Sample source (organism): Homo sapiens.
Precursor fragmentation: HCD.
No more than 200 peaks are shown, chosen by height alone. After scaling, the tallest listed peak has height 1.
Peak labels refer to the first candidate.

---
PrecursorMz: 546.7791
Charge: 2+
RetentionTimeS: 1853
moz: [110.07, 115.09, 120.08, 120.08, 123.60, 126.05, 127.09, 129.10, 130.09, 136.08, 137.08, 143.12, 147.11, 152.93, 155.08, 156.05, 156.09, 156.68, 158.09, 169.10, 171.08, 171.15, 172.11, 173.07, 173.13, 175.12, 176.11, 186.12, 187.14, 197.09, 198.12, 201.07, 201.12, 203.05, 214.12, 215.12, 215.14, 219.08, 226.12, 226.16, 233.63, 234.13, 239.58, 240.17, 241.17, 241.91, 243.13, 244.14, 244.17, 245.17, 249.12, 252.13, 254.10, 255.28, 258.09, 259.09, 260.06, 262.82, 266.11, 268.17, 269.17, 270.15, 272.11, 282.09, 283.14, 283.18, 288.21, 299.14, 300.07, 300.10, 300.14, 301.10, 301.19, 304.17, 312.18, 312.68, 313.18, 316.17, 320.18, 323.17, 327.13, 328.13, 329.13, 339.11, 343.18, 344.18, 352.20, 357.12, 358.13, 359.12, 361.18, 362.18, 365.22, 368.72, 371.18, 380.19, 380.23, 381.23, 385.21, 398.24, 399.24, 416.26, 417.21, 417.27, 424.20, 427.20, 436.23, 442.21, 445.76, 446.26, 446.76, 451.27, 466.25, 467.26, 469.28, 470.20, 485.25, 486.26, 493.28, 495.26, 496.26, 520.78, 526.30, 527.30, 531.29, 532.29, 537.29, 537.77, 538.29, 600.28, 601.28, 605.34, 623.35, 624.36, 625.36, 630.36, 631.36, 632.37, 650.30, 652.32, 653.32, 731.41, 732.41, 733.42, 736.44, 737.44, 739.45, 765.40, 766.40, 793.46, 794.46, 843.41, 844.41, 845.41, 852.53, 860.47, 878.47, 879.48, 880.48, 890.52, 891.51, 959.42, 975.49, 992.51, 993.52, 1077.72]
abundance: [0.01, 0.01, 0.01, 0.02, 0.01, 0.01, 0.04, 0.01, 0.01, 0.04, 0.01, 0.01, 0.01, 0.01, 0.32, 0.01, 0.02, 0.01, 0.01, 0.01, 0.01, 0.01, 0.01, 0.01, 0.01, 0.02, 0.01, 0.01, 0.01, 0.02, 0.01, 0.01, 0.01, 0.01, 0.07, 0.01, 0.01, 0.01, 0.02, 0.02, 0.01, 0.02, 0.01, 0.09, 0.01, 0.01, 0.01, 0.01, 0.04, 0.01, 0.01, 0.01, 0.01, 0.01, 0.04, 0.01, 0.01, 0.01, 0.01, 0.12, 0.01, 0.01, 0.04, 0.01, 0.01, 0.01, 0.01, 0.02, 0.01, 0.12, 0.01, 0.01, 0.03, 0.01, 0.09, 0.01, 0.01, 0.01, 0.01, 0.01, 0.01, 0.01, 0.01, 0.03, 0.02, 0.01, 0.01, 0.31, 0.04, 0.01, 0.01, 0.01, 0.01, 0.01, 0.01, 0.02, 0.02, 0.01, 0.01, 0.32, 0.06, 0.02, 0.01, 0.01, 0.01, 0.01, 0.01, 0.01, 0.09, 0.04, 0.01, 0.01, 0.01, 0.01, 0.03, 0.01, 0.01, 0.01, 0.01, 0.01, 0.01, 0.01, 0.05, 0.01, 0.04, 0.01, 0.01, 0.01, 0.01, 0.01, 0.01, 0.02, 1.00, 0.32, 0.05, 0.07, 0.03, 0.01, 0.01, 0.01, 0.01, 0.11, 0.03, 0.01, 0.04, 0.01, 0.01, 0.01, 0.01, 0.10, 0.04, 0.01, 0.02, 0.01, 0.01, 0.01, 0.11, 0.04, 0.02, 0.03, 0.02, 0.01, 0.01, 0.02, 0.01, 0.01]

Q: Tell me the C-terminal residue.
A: Lysine, i.e. K.

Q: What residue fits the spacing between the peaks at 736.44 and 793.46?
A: The residue matching the gap of 57.02 is glycine (G), residue mass 57.02.

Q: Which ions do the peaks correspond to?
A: 147.11 y1, 244.17 y2, 301.19 y3, 398.24 y4, 469.28 y5, 526.30 y6, 623.35 y7, 312.18 y7 2+, 736.44 y8, 368.72 y8 2+, 793.46 y9, 890.52 y10, 445.76 y10 2+, 203.05 b1, 300.10 b2, 357.12 b3, 470.20 b4, 129.10 y1-H2O, 130.09 y1-NH3, 226.16 y2-H2O, 283.18 y3-H2O, 380.23 y4-H2O, 282.09 b2-H2O, 339.11 b3-H2O, 272.11 a2, 329.13 a3, 442.21 a4, 537.77 parent-H2O 2+, 127.09 int. PG-CO, 155.08 int. PG, 169.10 int. AP, 226.12 int. PGA, 252.13 int. PGP, 268.17 int. PGL, 283.14 int. GAPG, 323.17 int. PGAP, 365.22 int. PGLP, 493.28 int. PGLPGA, 156.09 int. PG isotope, 245.17 y2 isotope, 269.17 int. PGL isotope, 301.10 b2 isotope, 312.68 y7 2+ isotope, 313.18 y7 2+ 2nd isotope, 358.13 b3 isotope, 381.23 y4-H2O isotope, 399.24 y4 isotope, 446.26 y10 2+ isotope, 446.76 y10 2+ 2nd isotope, 527.30 y6 isotope, 624.36 y7 isotope, 625.36 y7 2nd isotope, 737.44 y8 isotope, 794.46 y9 isotope, 891.51 y10 isotope

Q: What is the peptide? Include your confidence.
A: (ac)-C(cam)PGLPGAPGPK (prob. 0.99)

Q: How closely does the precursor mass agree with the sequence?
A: The calculated m/z is 546.7790, so the error is +0.3 ppm.

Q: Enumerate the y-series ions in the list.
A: y1, y2, y3, y4, y5, y6, y7, y8, y9 and y10.

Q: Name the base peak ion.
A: That's y7 at m/z 623.35, in other words the last 7 residues (PGAPGPK), charge 1+.